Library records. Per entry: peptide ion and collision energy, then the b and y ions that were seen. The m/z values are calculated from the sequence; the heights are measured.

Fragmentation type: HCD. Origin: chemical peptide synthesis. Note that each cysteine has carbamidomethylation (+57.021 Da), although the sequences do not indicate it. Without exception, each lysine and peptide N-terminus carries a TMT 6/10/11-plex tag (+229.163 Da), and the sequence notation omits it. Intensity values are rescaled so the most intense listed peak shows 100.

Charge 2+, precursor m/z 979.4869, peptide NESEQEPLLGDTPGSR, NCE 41
175.119 = 28 (y1)
262.151 = 4 (y2)
319.172 = 3 (y3)
344.213 = 36 (b1)
416.225 = 46 (y4)
473.256 = 96 (b2)
517.273 = 100 (y5)
560.288 = 24 (b3)
632.300 = 3 (y6)
689.330 = 49 (b4)
802.405 = 5 (y8)
817.389 = 37 (b5)
915.489 = 2 (y9)
946.432 = 38 (b6)
1012.542 = 26 (y10)
1043.484 = 7 (b7)
1141.585 = 3 (y11)
1156.568 = 6 (b8)
1269.652 = 4 (b9)
1398.686 = 1 (y13)
1441.701 = 3 (b11)
1485.718 = 3 (y14)

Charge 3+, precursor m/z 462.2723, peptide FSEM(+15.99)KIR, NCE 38
175.119 = 100 (y1)
288.203 = 7 (y2)
323.234 = 18 (y3++)
377.239 = 22 (b1)
396.752 = 6 (y4++)
464.271 = 32 (b2)
504.789 = 9 (y6++)
549.307 = 22 (b5++)
593.313 = 51 (b3)
605.849 = 9 (b6++)
1008.571 = 10 (y6)

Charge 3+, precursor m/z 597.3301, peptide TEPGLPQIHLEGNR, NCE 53
175.119 = 29 (y1)
238.117 = 1 (y4++)
289.162 = 2 (y2)
331.218 = 47 (b1)
346.183 = 26 (y3)
363.188 = 7 (y6++)
460.260 = 100 (b2)
475.226 = 15 (y4)
557.313 = 20 (b3)
588.310 = 20 (y5)
614.335 = 76 (b4)
725.369 = 9 (y6)
727.419 = 17 (b5)
838.453 = 2 (y7)
952.530 = 2 (b7)
1063.564 = 1 (y9)

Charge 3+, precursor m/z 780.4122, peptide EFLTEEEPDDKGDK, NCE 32
359.213 = 27 (b1)
376.276 = 47 (y1)
453.295 = 100 (y4++)
491.303 = 2 (y2)
506.281 = 20 (b2)
510.808 = 65 (y5++)
548.324 = 13 (y3)
616.848 = 58 (y7++)
619.365 = 20 (b3)
681.369 = 12 (y8++)
720.413 = 11 (b4)
745.891 = 12 (y9++)
810.412 = 7 (y10++)
849.456 = 16 (b5)
860.936 = 17 (y11++)
896.456 = 7 (b11++)
905.582 = 4 (y4)
917.478 = 8 (y12++)
978.498 = 14 (b6)
982.480 = 24 (b13++)
991.012 = 13 (y13++)
1107.541 = 35 (b7)
1232.689 = 9 (y7)
1319.620 = 18 (b9)
1434.647 = 18 (b10)

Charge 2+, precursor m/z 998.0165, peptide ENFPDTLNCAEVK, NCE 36
359.213 = 54 (b1)
376.276 = 84 (y1)
473.256 = 100 (b2)
475.344 = 52 (y2)
604.387 = 26 (y3)
620.324 = 70 (b3)
675.424 = 23 (y4)
688.358 = 4 (y10++)
717.377 = 5 (b4)
761.892 = 1 (y11++)
832.404 = 62 (b5)
835.455 = 25 (y5)
933.452 = 24 (b6)
949.497 = 29 (y6)
1046.536 = 13 (b7)
1062.582 = 11 (y7)
1160.578 = 13 (b8)
1163.629 = 24 (y8)
1278.656 = 5 (y9)
1320.609 = 6 (b9)
1375.709 = 36 (y10)
1391.646 = 5 (b10)
1520.689 = 11 (b11)
1522.777 = 5 (y11)
1619.757 = 5 (b12)
1636.820 = 3 (y12)

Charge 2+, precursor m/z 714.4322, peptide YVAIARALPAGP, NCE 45
116.071 = 42 (y1)
173.092 = 81 (y2)
244.129 = 23 (y3)
341.182 = 53 (y4)
393.234 = 88 (b1)
452.284 = 34 (b6++)
454.266 = 8 (y5)
487.803 = 8 (b7++)
492.302 = 57 (b2)
544.345 = 2 (b8++)
563.339 = 100 (b3)
592.871 = 3 (b9++)
676.423 = 66 (b4)
681.404 = 5 (y7)
747.460 = 30 (b5)
752.441 = 5 (y8)
865.525 = 7 (y9)
903.561 = 11 (b6)
936.562 = 13 (y10)
974.598 = 3 (b7)
1035.631 = 13 (y11)

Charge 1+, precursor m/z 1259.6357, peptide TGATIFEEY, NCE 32
182.081 = 1 (y1)
331.218 = 15 (b1)
388.239 = 12 (b2)
459.276 = 39 (b3)
560.324 = 100 (b4)
673.408 = 77 (b5)
820.477 = 55 (b6)
949.519 = 68 (b7)
1078.562 = 46 (b8)

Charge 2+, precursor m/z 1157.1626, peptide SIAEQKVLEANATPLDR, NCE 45
175.119 = 100 (y1)
290.146 = 10 (y2)
317.202 = 94 (b1)
430.286 = 47 (b2)
500.283 = 34 (y4)
501.323 = 43 (b3)
601.330 = 6 (y5)
630.366 = 47 (b4)
664.421 = 6 (b8++)
672.367 = 5 (y6)
728.942 = 13 (b9++)
758.425 = 37 (b5)
821.482 = 12 (b11++)
857.448 = 16 (y8)
986.490 = 5 (y9)
1012.593 = 5 (b15++)
1099.574 = 6 (y10)
1115.682 = 16 (b6)
1214.751 = 7 (b7)

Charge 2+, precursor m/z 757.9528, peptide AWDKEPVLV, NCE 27
231.170 = 3 (y2)
301.207 = 12 (b1)
330.239 = 1 (y3)
427.292 = 7 (y4)
457.300 = 4 (y6++)
480.289 = 5 (b4++)
487.287 = 5 (b2)
544.811 = 38 (b5++)
593.337 = 8 (b6++)
602.314 = 29 (b3)
642.871 = 83 (b7++)
699.413 = 100 (b8++)
913.592 = 19 (y6)
1028.619 = 3 (y7)
1088.614 = 7 (b5)
1214.698 = 5 (y8)

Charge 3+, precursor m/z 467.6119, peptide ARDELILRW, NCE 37
205.097 = 15 (y1)
229.158 = 19 (b2++)
286.671 = 81 (b3++)
301.207 = 11 (b1)
351.193 = 68 (b4++)
361.198 = 11 (y2)
407.735 = 70 (b5++)
464.277 = 100 (b6++)
474.282 = 69 (y3)
520.819 = 60 (b7++)
572.335 = 6 (b3)
587.366 = 86 (y4)
700.450 = 52 (y5)
814.462 = 25 (b5)
829.493 = 25 (y6)
927.546 = 25 (b6)
944.520 = 13 (y7)
1040.630 = 7 (b7)